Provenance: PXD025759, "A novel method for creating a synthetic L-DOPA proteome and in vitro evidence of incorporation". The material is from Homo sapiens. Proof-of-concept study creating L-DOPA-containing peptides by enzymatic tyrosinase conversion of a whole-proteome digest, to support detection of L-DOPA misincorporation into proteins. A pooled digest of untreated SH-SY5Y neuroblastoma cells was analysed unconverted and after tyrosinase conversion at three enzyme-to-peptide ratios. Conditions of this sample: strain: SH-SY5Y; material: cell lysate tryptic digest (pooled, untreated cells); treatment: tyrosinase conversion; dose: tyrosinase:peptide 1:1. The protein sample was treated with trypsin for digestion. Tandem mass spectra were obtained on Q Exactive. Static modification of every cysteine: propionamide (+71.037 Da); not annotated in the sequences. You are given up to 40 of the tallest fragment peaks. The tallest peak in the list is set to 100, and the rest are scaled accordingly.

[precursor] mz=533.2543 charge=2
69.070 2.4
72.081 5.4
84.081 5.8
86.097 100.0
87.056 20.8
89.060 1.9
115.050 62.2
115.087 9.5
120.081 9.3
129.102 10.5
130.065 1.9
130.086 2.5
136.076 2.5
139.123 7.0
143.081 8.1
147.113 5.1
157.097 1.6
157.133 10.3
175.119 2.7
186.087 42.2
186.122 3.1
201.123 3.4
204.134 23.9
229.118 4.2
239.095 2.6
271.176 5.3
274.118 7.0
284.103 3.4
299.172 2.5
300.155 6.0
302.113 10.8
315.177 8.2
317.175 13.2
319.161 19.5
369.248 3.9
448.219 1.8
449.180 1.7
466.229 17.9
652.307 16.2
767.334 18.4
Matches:
1. [Carbamyl]-AAIDWFDGK - 85%
Precursor error: +1.3 ppm
Matched intensity: 83%
Bonds covered: 8 of 8
Precursor neutral mass: 1064.494 Da
Interpreted peaks:
m/z 84.081: immonium K-NH3
m/z 86.097: immonium L/I
m/z 87.056: a1
m/z 115.050: b1
m/z 120.081: immonium F
m/z 129.102: y1-H2O
m/z 130.086: y1-NH3
m/z 147.113: y1
m/z 186.087: b2
m/z 186.122: y2-H2O
m/z 201.123: ID-CO internal
m/z 204.134: y2
m/z 229.118: ID internal
m/z 271.176: a3
m/z 274.118: DW-CO internal
m/z 299.172: b3
m/z 300.155: AID internal
m/z 302.113: DW internal
m/z 319.161: y3
m/z 448.219: y4-H2O
m/z 449.180: DWF internal
m/z 466.229: y4
m/z 652.307: y5
m/z 767.334: y6